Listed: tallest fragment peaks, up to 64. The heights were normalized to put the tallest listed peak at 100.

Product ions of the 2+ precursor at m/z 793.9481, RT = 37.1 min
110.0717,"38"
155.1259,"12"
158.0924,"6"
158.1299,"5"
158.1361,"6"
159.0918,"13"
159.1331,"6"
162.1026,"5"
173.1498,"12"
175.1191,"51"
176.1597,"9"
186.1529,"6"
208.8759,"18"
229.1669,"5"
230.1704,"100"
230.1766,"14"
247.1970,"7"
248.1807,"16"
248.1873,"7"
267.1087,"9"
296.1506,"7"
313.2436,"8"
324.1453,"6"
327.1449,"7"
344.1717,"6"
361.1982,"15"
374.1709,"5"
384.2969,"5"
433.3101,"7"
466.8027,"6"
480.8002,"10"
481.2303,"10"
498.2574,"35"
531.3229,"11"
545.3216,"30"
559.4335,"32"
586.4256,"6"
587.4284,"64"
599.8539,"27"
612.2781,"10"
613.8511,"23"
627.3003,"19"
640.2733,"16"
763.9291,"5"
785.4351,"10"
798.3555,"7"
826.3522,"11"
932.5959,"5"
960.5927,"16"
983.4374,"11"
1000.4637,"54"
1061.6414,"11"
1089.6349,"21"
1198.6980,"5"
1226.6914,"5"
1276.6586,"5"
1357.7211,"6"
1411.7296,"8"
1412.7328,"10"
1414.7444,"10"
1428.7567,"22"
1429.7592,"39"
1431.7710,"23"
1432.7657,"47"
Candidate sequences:
1. [TMT6plex]-K[TMT6plex]PFEEHWR [99%]
Modifications: a TMT 6/10/11-plex tag on the N-terminus and a TMT 6/10/11-plex tag on K1 | Formula: C69[13C]8H113N17[15N]2O17 | Calculated mass: 1585.8771 Da | Precursor error: +2.9 ppm | Bond coverage: 5 of 7 | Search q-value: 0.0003 | From protein: Succinate dehydrogenase [ubiquinone] flavoprotein subunit, mitochondrial (SDHA, P31040) | Residues: 616-623 | Taxon: Homo sapiens | Measured neutral mass: 1585.882 Da | Residues the ladder does not order: P2-E4
Peak identities: y1 (175.1191) | y2 (361.1982) | y3 (498.2574) | y4 (627.3003) | y7 (1000.4637) | b1 (587.4284) | b4 (960.5927) | b4++ (480.8002) | b5 (1089.6349) | b5++ (545.3216) | b6 (1226.6914) | b6++ (613.8511) | y1-NH3 (158.0924) | y2-NH3 (344.1717) | y3-NH3 (481.2303) | y7-NH3 (983.4374) | a1 (559.4335) | a4 (932.5959) | a5 (1061.6414) | a6 (1198.6980) | parent-NH3++ (785.4351) | int. EH (267.1087) | int. HW-CO (296.1506) | int. HW (324.1453) | int. PFE (374.1709) | int. PFEEH (640.2733) | int. PFEEHW (826.3522) | immonium H (110.0717) | immonium W (159.0918) | cleaved tag (230.1704)

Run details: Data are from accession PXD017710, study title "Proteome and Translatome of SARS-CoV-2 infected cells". Sample origin: Homo sapiens. Recorded for this sample: run type: fraction series; material: cells; fraction: 6. Proteins were cut into peptides with trypsin. The measurements used Q Exactive HF as the mass spectrometer and HCD for fragmentation.